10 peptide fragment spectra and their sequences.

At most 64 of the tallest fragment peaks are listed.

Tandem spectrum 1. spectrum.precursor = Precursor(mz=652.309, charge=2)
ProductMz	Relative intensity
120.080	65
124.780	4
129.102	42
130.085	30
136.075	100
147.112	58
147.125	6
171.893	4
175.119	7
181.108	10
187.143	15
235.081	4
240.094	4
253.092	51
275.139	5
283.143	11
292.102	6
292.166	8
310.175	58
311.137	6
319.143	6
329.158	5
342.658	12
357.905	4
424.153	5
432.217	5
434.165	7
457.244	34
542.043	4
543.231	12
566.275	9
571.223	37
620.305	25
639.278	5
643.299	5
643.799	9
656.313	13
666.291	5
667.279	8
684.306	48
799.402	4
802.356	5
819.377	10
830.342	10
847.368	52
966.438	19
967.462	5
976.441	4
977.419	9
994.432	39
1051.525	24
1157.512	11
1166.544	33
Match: HDGNFIYFYK
Estimated confidence: almost certain, 99%
Alternatives: n/a
Matched intensity: 86% | Precursor neutral mass: 1302.603 Da
Annotated peaks:
120.080,imm(F)
129.102,y1-H2O
130.085,y1-NH3
136.075,imm(Y)
147.112,y1
235.081,b2-H2O
253.092,b2
283.143,internal YF-CO
292.102,b3-H2O
292.166,y2-H2O
310.175,y2
311.137,internal YF
342.658,b6^2
424.153,b4
432.217,y6-NH3^2
434.165,internal DGNF
457.244,y3
543.231,a5
571.223,b5
620.305,y4
643.299,parent-H2O^2
656.313,a6
666.291,b6-H2O
667.279,b6-NH3
684.306,b6
819.377,a7
830.342,b7-NH3
847.368,b7
966.438,a8
994.432,b8
1051.525,y8
1166.544,y9

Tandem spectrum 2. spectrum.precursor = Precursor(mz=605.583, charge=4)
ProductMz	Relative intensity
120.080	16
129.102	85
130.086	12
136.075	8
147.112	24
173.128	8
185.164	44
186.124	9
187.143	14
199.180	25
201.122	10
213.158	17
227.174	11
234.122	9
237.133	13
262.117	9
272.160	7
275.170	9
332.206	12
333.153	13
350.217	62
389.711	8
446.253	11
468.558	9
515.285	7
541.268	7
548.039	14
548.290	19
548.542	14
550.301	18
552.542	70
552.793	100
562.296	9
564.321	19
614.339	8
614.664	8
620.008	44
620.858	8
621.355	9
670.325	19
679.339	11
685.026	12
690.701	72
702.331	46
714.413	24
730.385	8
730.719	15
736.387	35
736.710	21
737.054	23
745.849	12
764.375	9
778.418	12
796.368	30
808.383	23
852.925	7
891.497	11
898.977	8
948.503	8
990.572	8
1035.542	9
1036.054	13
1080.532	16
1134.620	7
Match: LVHPDVRPNVLVSGKEEFQQK
Estimated confidence: almost certain, 99%
Alternatives: n/a
Matched intensity: 57% | Precursor neutral mass: 2418.303 Da
Annotated peaks:
120.080,imm(F)
129.102,y1-H2O
130.086,y1-NH3
147.112,y1
185.164,a2
213.158,b2
275.170,y2
332.206,b3-H2O
350.217,b3
550.301,y4
552.542,y19^4
552.793,y19^4 M+1
562.296,b5
564.321,b10^2
620.008,y16^3
620.858,b11^2
621.355,b11^2 M+1
679.339,y5
690.701,y18^3
736.387,y19^3
808.383,y6
1035.542,y18^2
1080.532,y9

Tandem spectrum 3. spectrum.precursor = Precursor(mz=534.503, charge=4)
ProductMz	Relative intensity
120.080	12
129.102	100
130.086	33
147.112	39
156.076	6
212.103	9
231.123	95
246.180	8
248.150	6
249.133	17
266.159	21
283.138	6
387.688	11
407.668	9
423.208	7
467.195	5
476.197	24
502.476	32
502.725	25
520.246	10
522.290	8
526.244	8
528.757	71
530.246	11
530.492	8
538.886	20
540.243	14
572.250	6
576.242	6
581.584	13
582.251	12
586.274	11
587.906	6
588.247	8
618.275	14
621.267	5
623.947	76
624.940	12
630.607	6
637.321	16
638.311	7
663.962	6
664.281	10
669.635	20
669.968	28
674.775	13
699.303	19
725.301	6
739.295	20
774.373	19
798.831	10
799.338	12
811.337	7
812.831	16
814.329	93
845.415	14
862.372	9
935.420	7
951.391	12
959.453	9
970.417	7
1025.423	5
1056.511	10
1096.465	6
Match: KHPDRNTDDPNAHDEFVK
Estimated confidence: almost certain, 99%
Alternatives: n/a
Matched intensity: 61% | Precursor neutral mass: 2133.983 Da
Annotated peaks:
120.080,imm(F)
129.102,y1-H2O
130.086,y1-NH3
147.112,y1
212.103,internal PN
246.180,y2
248.150,b2-H2O
249.133,b2-NH3
266.159,b2
283.138,internal PNA
387.688,y6^2
423.208,y7^2
502.476,y17^4
502.725,y17^4 M+1
520.246,y9-NH3^2
522.290,y4
528.757,y9^2
530.246,parent-NH3^4
530.492,parent-NH3^4 M+1
540.243,b9^2
581.584,b15^3
586.274,y10^2
623.947,y16^3
630.607,b16^3
637.321,y5
669.635,y17^3
669.968,y17^3 M+1
699.303,internal PDRNTD
774.373,y6
798.831,b14-NH3^2
799.338,b14-NH3^2 M+1
845.415,y7
935.420,y16^2
959.453,y8
1056.511,y9

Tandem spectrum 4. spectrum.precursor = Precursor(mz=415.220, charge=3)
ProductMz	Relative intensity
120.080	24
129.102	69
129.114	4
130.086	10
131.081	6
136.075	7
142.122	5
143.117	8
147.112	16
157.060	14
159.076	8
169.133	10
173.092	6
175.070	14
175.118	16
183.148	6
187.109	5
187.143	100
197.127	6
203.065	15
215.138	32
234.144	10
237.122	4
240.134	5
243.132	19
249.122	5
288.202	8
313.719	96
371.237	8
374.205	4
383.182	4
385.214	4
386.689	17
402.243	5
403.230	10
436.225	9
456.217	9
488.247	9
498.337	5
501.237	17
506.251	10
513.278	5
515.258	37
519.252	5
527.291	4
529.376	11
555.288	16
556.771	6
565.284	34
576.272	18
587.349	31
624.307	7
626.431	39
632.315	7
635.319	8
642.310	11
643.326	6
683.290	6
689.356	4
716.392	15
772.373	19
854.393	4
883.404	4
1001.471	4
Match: TIGTVHQC(cam)LSK
Estimated confidence: almost certain, 99%
Alternatives: n/a
Matched intensity: 36% | Precursor neutral mass: 1242.638 Da
Annotated peaks:
129.102,y1-H2O
130.086,y1-NH3
147.112,y1
187.143,a2
197.127,b2-H2O
215.138,b2
234.144,y2
386.689,y6^2
436.225,y7^2
506.251,y9-H2O^2
515.258,y9^2
635.319,y5
772.373,y6

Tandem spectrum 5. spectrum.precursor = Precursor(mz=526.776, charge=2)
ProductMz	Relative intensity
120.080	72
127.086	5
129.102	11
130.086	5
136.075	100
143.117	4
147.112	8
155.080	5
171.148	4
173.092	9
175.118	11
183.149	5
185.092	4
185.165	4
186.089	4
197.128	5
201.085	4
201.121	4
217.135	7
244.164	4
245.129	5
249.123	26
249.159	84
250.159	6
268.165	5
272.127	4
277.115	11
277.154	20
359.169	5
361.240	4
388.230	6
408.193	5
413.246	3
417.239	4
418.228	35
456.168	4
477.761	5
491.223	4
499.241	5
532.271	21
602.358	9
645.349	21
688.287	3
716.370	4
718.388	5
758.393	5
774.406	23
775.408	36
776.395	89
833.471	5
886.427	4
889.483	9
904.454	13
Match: YIMLNPSSK
Estimated confidence: almost certain, 99%
Alternatives: n/a
Matched intensity: 56% | Precursor neutral mass: 1051.537 Da
Annotated peaks:
129.102,y1-H2O
130.086,y1-NH3
136.075,imm(Y)
147.112,y1
185.092,internal PS
217.135,internal IM-CO
245.129,internal IM
249.159,a2
277.154,b2
408.193,b3
418.228,y4
532.271,y5
645.349,y6
776.395,y7
889.483,y8

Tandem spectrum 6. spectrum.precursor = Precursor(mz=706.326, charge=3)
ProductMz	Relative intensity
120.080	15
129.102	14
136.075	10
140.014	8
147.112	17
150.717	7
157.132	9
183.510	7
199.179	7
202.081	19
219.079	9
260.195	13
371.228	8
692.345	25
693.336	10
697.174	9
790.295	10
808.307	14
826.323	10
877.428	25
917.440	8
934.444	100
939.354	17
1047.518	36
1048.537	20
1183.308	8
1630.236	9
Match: NSTFDSSSMLLGGQTSDELK
Estimated confidence: highly likely, 90%
Alternatives: n/a
Matched intensity: 72% | Precursor neutral mass: 2115.956 Da
Annotated peaks:
120.080,imm(F)
129.102,y1-H2O
147.112,y1
202.081,b2
219.079,internal SM
260.195,y2
371.228,y3-H2O
692.345,y6
808.307,b8-H2O
826.323,b8
877.428,y8
934.444,y9
939.354,b9-H2O
1047.518,y10

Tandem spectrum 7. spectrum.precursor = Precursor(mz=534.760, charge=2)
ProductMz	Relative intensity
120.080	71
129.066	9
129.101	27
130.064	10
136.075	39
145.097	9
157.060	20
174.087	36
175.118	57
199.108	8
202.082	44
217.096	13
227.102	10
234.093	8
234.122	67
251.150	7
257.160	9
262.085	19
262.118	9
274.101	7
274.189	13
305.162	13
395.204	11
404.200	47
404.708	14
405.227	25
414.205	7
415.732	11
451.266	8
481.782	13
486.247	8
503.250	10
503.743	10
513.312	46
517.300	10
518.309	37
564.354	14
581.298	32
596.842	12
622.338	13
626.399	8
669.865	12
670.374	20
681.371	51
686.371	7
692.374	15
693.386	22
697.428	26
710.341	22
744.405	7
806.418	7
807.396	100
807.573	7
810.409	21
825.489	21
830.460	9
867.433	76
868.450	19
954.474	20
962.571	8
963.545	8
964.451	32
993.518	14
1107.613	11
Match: NSGEYLMVR
Estimated confidence: almost certain, 99%
Alternatives: n/a
Matched intensity: 32% | Precursor neutral mass: 1067.505 Da
Annotated peaks:
136.075,imm(Y)
174.087,a2
175.118,y1
202.082,b2
257.160,y2-NH3
274.101,internal SGE
274.189,y2
405.227,y3
518.309,y4
681.371,y5
810.409,y6
867.433,y7
954.474,y8

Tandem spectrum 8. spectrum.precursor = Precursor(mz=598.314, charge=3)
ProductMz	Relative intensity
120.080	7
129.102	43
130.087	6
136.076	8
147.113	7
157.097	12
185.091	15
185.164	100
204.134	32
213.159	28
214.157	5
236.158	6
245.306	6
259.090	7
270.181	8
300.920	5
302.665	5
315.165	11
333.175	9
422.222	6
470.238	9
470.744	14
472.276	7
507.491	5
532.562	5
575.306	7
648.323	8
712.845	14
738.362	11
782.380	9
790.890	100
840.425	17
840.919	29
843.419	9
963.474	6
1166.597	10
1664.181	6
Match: IVGVEESNKVYELEGK
Estimated confidence: almost certain, 99%
Alternatives: n/a
Matched intensity: 82% | Precursor neutral mass: 1791.920 Da
Annotated peaks:
129.102,y1-H2O
130.087,y1-NH3
136.076,imm(Y)
147.113,y1
157.097,internal VG
185.164,a2
204.134,y2
213.159,b2
259.090,internal EE
270.181,b3
315.165,y3-H2O
333.175,y3
470.238,b9-NH3^2
575.306,y5
648.323,y11^2
712.845,y12^2
738.362,y6
782.380,y14-NH3^2
790.890,y14^2
840.425,y15^2
840.919,y15^2 M+1
1166.597,y10

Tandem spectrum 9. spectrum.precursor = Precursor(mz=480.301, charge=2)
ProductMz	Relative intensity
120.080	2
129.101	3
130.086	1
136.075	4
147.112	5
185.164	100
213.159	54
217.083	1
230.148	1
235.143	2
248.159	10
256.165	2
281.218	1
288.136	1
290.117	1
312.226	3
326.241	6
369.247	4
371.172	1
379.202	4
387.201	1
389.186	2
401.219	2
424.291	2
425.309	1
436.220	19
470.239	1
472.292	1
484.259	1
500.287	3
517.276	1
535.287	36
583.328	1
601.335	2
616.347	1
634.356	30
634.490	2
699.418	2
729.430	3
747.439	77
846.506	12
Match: IVIVVGMTK
Estimated confidence: almost certain, 99%
Alternatives: n/a
Matched intensity: 93% | Precursor neutral mass: 958.587 Da
Annotated peaks:
129.101,y1-H2O
130.086,y1-NH3
147.112,y1
185.164,a2
213.159,b2
230.148,y2-H2O
248.159,y2
256.165,internal VVG
288.136,internal VGM
290.117,internal GMT
312.226,internal VIV
326.241,b3
369.247,internal IVVG
379.202,y3
389.186,internal VGMT
425.309,b4
436.220,y4
517.276,y5-H2O
535.287,y5
616.347,y6-H2O
634.356,y6
729.430,y7-H2O
747.439,y7
846.506,y8

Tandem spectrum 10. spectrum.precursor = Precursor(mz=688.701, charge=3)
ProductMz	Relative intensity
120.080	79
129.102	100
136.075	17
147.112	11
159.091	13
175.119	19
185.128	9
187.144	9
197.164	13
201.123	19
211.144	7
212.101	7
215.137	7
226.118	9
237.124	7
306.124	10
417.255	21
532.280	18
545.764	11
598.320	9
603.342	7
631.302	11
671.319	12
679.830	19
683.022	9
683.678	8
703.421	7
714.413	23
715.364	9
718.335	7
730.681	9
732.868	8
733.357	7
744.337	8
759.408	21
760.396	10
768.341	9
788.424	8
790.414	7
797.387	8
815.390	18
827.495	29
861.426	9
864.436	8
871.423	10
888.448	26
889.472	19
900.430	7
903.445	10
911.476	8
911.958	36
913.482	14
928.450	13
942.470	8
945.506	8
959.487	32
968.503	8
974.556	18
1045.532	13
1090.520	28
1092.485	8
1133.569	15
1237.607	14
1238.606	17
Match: KITSGLNLFMAENIDNRK
Estimated confidence: almost certain, 99%
Alternatives: n/a
Matched intensity: 57% | Precursor neutral mass: 2063.081 Da
Annotated peaks:
120.080,imm(F)
129.102,y1-H2O
147.112,y1
187.144,internal IT-CO
215.137,internal IT
417.255,y3
532.280,y4
545.764,y9^2
683.022,parent-NH3^3
714.413,b7
732.868,y12^2
759.408,y6
827.495,b8
861.426,y15^2
871.423,y7-NH3
888.448,y7
903.445,y16-NH3^2
911.958,y16^2
942.470,y8-NH3
959.487,y8
968.503,y17^2
974.556,b9
1090.520,y9
1237.607,y10
1238.606,y10 M+1

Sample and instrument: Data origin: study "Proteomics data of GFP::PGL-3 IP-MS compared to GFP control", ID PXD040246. The sample was sourced from Caenorhabditis elegans. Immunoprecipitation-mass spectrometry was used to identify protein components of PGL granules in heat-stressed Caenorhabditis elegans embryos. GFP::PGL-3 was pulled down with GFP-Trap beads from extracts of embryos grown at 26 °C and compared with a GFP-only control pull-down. Conditions of this sample: material: embryos; treatment: heat stress (26 °C); extract: GFP-Trap immunoprecipitation. Proteins were proteolysed with trypsin. Instrument and fragmentation method: Orbitrap Exploris 480, HCD.